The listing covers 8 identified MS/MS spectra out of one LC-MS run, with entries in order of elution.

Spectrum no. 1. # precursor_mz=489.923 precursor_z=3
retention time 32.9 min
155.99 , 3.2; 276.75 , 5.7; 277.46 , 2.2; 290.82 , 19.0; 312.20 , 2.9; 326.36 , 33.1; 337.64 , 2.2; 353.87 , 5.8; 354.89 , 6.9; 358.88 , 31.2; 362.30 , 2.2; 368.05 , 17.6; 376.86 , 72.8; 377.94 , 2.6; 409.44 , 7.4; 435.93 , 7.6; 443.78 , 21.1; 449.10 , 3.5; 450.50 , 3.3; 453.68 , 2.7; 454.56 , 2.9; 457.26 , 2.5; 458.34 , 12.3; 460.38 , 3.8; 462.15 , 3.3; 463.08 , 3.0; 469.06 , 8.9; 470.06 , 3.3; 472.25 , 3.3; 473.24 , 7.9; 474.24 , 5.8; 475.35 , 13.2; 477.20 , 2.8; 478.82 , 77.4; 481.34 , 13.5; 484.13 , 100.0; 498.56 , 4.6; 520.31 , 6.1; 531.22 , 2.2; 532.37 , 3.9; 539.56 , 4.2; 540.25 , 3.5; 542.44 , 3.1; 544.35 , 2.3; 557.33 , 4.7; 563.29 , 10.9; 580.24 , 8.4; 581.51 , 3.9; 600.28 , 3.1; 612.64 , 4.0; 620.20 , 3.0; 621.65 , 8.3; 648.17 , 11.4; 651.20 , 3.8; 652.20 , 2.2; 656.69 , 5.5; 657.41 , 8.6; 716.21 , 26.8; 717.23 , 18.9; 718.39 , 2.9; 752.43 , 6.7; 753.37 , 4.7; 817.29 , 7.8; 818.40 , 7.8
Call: [TMT6plex]-VNHATPSAAYAH
Certainty: highly likely, 95%
Chemical formula: C62[13C]4H99N18[15N]O19
Protein's organism: Homo sapiens
Termini: one end was not made by the enzyme
Explained peaks:
| m/z | ion |
|---|---|
| 155.99 | y1 |
| 716.21 | y7 |
| 358.88 | y7(2+) |
| 817.29 | y8 |
| 580.24 | b3 |
| 290.82 | b3(2+) |
| 651.20 | b4 |
| 326.36 | b4(2+) |
| 752.43 | b5 |
| 376.86 | b5(2+) |
| 469.06 | b7(2+) |
| 621.65 | b10(2+) |
| 563.29 | b3-NH3 |
| 648.17 | b11-H2O(2+) or b11-NH3(2+) |
| 484.13 | p-H2O(3+) |

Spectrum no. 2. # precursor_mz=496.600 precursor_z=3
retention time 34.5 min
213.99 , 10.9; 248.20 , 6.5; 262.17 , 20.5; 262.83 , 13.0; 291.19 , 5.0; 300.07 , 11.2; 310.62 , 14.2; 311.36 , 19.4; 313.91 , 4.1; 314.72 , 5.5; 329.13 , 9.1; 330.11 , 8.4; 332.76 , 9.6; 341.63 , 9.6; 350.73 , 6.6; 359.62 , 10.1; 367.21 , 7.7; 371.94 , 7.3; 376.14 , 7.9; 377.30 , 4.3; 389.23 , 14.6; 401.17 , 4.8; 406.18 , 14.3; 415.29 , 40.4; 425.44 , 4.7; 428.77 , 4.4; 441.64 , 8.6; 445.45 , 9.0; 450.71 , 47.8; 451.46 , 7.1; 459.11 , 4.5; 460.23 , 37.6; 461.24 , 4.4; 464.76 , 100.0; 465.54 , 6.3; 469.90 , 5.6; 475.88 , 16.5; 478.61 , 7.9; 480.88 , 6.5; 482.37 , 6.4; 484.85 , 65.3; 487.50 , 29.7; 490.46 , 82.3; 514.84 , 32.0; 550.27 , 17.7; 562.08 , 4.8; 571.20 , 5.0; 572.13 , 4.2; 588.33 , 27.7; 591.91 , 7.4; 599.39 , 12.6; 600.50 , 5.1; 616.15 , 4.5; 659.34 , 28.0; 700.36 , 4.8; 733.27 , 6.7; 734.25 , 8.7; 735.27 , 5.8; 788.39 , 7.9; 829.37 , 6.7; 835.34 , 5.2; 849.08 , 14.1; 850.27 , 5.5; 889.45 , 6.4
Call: [TMT6plex]-HMTTEAQATIR
Certainty: almost certain, 99%
Chemical formula: C59[13C]4H107N18[15N]O20S
Protein's organism: Homo sapiens
Termini: one end was not made by the enzyme
Explained peaks:
| m/z | ion |
|---|---|
| 389.23 | y3 |
| 460.23 | y4 |
| 588.33 | y5 |
| 659.34 | y6 |
| 788.39 | y7 |
| 889.45 | y8 |
| 445.45 | y8(2+) |
| 367.21 | b1 |
| 599.39 | b3 |
| 300.07 | b3(2+) |
| 700.36 | b4 |
| 829.37 | b5 |
| 415.29 | b5(2+) |
| 450.71 | b6(2+) |
| 514.84 | b7(2+) |
| 550.27 | b8(2+) |
| 406.18 | b5-H2O(2+) |
| 490.46 | p-H2O(3+) |
| 461.24 | y4 13C |
| 600.50 | b3 13C |

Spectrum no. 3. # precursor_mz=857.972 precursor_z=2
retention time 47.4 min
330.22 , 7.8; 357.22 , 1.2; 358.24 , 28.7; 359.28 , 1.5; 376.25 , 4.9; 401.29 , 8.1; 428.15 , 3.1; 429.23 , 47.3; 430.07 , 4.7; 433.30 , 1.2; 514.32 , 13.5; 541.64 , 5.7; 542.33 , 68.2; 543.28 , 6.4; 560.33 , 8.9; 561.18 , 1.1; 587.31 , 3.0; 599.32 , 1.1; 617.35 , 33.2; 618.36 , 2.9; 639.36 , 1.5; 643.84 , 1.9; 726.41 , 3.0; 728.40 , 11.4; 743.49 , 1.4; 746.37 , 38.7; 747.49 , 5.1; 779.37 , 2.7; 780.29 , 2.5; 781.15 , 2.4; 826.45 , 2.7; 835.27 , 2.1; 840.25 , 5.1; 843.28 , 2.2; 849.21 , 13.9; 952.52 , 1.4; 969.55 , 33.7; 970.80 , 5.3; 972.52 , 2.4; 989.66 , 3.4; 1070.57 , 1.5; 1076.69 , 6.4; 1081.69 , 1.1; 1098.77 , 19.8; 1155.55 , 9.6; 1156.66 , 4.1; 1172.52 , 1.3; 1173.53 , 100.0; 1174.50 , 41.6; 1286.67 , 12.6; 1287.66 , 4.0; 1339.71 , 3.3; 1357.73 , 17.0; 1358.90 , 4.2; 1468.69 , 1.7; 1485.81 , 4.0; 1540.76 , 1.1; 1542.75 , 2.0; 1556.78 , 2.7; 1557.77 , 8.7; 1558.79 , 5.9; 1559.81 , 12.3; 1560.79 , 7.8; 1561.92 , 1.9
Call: [TMT6plex]-QALPSQDEGPSK[TMT6plex]
Certainty: almost certain, 99%
Chemical formula: C68[13C]8H125N17[15N]2O25
Protein's organism: Homo sapiens
Termini: one end was not made by the enzyme
Explained peaks:
| m/z | ion |
|---|---|
| 376.25 | y1 |
| 560.33 | y3 |
| 617.35 | y4 |
| 746.37 | y5 |
| 1173.53 | y9 |
| 587.31 | y9(2+) |
| 1286.67 | y10 |
| 1357.73 | y11 |
| 358.24 | b1 |
| 429.23 | b2 |
| 542.33 | b3 |
| 639.36 | b4 |
| 726.41 | b5 |
| 969.55 | b7 |
| 1155.55 | b9 |
| 728.40 | y5-H2O |
| 972.52 | y7-NH3 |
| 952.52 | b7-NH3 |
| 330.22 | a1 |
| 401.29 | a2 |
| 514.32 | a3 |
| 826.45 | a6 |
| 849.21 | p-H2O(2+) |
| 430.07 | b2 13C |
| 561.18 | y3 13C |
| 618.36 | y4 13C |
| 747.49 | y5 13C |
| 1156.66 | b9 13C |
| 1174.50 | y9 13C |
| 1287.66 | y10 13C |
| 1358.90 | y11 13C |

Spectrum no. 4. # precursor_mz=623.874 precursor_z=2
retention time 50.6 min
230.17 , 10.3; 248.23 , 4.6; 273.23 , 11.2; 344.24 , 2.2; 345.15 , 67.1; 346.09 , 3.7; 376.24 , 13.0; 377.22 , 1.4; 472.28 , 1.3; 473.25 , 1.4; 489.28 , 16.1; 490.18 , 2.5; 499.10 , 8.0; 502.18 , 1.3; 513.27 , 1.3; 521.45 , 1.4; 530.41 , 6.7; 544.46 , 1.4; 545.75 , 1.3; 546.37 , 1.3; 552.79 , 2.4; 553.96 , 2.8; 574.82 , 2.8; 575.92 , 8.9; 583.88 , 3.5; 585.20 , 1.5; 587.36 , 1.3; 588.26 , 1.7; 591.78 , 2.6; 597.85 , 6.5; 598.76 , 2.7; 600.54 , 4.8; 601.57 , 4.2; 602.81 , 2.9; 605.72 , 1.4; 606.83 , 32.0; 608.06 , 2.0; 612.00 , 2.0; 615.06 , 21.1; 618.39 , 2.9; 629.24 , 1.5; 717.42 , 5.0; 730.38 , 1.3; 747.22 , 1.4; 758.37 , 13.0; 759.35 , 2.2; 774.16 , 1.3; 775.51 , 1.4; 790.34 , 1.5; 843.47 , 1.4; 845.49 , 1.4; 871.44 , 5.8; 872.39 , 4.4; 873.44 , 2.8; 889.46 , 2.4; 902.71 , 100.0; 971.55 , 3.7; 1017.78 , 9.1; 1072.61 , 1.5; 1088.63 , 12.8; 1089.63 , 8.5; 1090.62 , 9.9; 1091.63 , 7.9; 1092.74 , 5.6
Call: [TMT6plex]-N[Deamidated]GQVEIK[TMT6plex]
Certainty: almost certain, 99%
Chemical formula: C49[13C]8H97N11[15N]2O17
Protein's organism: Homo sapiens
Explained peaks:
| m/z | ion |
|---|---|
| 376.24 | y1 |
| 489.28 | y2 |
| 618.39 | y3 |
| 717.42 | y4 |
| 902.71 | y6 |
| 345.15 | b1 |
| 758.37 | b5 |
| 871.44 | b6 |
| 615.06 | p-H2O(2+) |
| 377.22 | y1 13C |
| 490.18 | y2 13C |
| 759.35 | b5 13C |

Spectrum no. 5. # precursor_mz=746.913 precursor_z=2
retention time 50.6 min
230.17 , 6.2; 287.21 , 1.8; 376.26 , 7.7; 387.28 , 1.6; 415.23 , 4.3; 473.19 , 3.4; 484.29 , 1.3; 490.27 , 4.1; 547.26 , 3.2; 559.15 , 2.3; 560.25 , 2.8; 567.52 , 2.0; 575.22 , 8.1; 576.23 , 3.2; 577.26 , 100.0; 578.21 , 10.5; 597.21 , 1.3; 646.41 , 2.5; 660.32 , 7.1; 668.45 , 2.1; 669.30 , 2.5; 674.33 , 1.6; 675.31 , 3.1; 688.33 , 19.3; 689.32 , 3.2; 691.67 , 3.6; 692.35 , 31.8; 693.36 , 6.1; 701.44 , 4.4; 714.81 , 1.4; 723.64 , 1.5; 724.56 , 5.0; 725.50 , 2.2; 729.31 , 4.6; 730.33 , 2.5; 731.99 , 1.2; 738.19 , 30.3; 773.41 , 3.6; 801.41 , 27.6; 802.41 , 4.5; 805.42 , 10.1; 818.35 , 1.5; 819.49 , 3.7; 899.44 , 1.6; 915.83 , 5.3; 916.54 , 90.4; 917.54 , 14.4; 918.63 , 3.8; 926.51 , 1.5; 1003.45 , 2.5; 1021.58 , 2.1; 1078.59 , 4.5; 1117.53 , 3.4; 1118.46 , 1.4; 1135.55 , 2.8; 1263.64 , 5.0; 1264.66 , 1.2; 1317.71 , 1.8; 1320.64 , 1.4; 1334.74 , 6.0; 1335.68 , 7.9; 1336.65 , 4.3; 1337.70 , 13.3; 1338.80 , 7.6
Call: [TMT6plex]-GQC[Carbamidomethyl]IIN[Deamidated]SNK[TMT6plex]
Certainty: almost certain, 99%
Chemical formula: C57[13C]8H111N15[15N]2O20S
Protein's organism: Homo sapiens
Explained peaks:
| m/z | ion |
|---|---|
| 376.26 | y1 |
| 490.27 | y2 |
| 577.26 | y3 |
| 692.35 | y4 |
| 805.42 | y5 |
| 1078.59 | y7 |
| 415.23 | b2 |
| 575.22 | b3 |
| 688.33 | b4 |
| 801.41 | b5 |
| 916.54 | b6 |
| 1003.45 | b7 |
| 1117.53 | b8 |
| 473.19 | y2-NH3 |
| 560.25 | y3-NH3 |
| 674.33 | y4-H2O |
| 675.31 | y4-NH3 |
| 899.44 | b6-NH3 |
| 547.26 | a3 |
| 660.32 | a4 |
| 773.41 | a5 |
| 738.19 | p-H2O(2+) |
| 576.23 | b3 13C |
| 578.21 | y3 13C |
| 689.32 | b4 13C |
| 693.36 | y4 13C |
| 802.41 | b5 13C |
| 917.54 | b6 13C |
| 1118.46 | b8 13C |

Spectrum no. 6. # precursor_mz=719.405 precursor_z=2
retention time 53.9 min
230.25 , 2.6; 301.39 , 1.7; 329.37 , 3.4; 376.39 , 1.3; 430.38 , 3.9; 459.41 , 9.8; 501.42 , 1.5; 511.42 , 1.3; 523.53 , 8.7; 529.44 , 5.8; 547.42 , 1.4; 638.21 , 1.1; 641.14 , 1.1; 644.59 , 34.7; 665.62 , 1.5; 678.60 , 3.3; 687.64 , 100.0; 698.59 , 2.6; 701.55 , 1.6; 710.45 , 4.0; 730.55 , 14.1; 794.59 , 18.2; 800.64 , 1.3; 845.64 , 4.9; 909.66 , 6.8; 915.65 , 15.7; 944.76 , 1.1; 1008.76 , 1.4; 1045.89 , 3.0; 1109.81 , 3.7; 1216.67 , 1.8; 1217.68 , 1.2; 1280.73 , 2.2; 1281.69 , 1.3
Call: [TMT6plex]-VTVN[Deamidated]GVDM[Oxidation]K[TMT6plex]
Certainty: almost certain, 99%
Chemical formula: C56[13C]8H110N12[15N]2O20S
Protein's organism: Homo sapiens
Explained peaks:
| m/z | ion |
|---|---|
| 376.39 | y1 |
| 523.53 | y2 |
| 794.59 | y5 |
| 909.66 | y6 |
| 1109.81 | y8 |
| 329.37 | b1 |
| 430.38 | b2 |
| 529.44 | b3 |
| 644.59 | b4 |
| 701.55 | b5 |
| 800.64 | b6 |
| 915.65 | b7 |
| 1045.89 | b8-NH3 |
| 710.45 | p-H2O(2+) |

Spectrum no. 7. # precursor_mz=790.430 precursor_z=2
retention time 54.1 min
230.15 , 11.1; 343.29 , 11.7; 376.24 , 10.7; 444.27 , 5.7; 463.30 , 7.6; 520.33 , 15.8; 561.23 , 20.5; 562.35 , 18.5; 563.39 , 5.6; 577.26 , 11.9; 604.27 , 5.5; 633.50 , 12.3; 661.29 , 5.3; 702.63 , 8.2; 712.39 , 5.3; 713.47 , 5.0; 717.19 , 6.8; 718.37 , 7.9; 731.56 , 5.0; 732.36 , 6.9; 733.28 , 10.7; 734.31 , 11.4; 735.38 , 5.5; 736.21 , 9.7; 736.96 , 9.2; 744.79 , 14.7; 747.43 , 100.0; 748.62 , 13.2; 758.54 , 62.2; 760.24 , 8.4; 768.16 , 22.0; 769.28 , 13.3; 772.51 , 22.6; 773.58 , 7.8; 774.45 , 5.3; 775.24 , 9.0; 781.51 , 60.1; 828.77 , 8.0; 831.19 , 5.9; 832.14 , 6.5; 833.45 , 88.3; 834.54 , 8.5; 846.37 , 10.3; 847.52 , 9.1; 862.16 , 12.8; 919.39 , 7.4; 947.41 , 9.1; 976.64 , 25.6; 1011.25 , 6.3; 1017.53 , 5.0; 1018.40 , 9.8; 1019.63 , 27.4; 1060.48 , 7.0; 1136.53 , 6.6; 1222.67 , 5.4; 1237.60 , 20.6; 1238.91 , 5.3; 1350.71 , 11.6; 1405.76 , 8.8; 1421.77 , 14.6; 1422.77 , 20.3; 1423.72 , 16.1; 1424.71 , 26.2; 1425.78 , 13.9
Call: [TMT6plex]-ITC[Carbamidomethyl]GGN[Deamidated]NIGSK[TMT6plex]
Certainty: highly likely, 90%
Could also be: [TMT6plex]-ITC[Carbamidomethyl]GGNN[Deamidated]IGSK[TMT6plex] - less likely, 10%
The doubt is over which residue is modified.
Chemical formula: C60[13C]8H116N16[15N]2O22S
Explained peaks for the leading candidate:
| m/z | ion |
|---|---|
| 376.24 | y1 |
| 463.30 | y2 |
| 520.33 | y3 |
| 633.50 | y4 |
| 747.43 | y5 |
| 976.64 | y8 |
| 1136.53 | y9 |
| 1237.60 | y10 |
| 343.29 | b1 |
| 444.27 | b2 |
| 604.27 | b3 |
| 661.29 | b4 |
| 718.37 | b5 |
| 833.45 | b6 |
| 947.41 | b7 |
| 1060.48 | b8 |
| 781.51 | p-H2O(2+) |
| 748.62 | y5 13C |
| 834.54 | b6 13C |

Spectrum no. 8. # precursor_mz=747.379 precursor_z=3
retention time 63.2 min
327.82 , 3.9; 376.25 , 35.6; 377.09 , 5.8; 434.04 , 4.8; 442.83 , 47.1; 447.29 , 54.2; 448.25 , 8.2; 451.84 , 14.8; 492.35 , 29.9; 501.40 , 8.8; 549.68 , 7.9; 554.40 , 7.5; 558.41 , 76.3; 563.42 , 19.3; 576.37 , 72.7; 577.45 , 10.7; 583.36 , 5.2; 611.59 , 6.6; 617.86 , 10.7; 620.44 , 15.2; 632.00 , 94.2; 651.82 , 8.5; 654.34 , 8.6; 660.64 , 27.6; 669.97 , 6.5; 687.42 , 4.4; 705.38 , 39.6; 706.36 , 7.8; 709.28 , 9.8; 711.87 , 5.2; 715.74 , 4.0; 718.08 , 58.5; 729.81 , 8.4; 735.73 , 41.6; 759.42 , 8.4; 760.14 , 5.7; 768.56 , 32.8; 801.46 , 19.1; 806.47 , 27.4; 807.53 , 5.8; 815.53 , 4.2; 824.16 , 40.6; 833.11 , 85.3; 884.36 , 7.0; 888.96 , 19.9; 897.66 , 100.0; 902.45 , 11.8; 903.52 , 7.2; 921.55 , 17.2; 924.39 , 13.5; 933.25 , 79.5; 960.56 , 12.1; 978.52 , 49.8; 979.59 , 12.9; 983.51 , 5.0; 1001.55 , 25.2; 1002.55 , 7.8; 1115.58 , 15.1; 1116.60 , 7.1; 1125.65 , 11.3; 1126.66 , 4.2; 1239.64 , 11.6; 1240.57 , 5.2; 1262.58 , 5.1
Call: [TMT6plex]-HSEAFTVNFGDTEEAK[TMT6plex]
Certainty: almost certain, 99%
Chemical formula: C93[13C]8H152N22[15N]2O33
Protein's organism: Homo sapiens
Termini: one end was not made by the enzyme
Explained peaks:
| m/z | ion |
|---|---|
| 376.25 | y1 |
| 447.29 | y2 |
| 576.37 | y3 |
| 705.38 | y4 |
| 806.47 | y5 |
| 921.55 | y6 |
| 978.52 | y7 |
| 1125.65 | y8 |
| 563.42 | y8(2+) |
| 1239.64 | y9 |
| 620.44 | y9(2+) |
| 669.97 | y10(2+) |
| 583.36 | b3 |
| 654.34 | b4 |
| 327.82 | b4(2+) |
| 801.46 | b5 |
| 902.45 | b6 |
| 451.84 | b6(2+) |
| 1001.55 | b7 |
| 501.40 | b7(2+) |
| 1115.58 | b8 |
| 558.41 | b8(2+) |
| 1262.58 | b9 |
| 632.00 | b9(2+) |
| 660.64 | b10(2+) |
| 718.08 | b11(2+) |
| 768.56 | b12(2+) |
| 833.11 | b13(2+) |
| 897.66 | b14(2+) |
| 933.25 | b15(2+) |
| 687.42 | y4-H2O |
| 960.56 | y7-H2O |
| 554.40 | y8-H2O(2+) |
| 983.51 | b7-H2O |
| 759.42 | b12-H2O(2+) |
| 651.82 | b10-NH3(2+) or b10-H2O(2+) |
| 924.39 | b15-NH3(2+) or b15-H2O(2+) |
| 377.09 | y1 13C |
| 448.25 | y2 13C |
| 577.45 | y3 13C |
| 706.36 | y4 13C |
| 807.53 | y5 13C |
| 979.59 | y7 13C |
| 1002.55 | b7 13C |
| 1116.60 | b8 13C |
| 1126.66 | y8 13C |
| 1240.57 | y9 13C |

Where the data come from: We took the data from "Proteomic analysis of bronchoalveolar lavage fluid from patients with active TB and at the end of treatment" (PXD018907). Organism: Homo sapiens. Recorded for this sample: material: bronchoalveolar lavage fluid supernatant; mixed groups: active TB pretreatment and end of treatment in one TMT set; extract: albumin and IgG depleted, C18 StageTip fractionated peptides; fraction: fraction 3. Proteolysis was carried out with trypsin. The measurements used Orbitrap Fusion Lumos as the mass spectrometer and CID for fragmentation. Expect fragment mass errors of up to 0.5 m/z.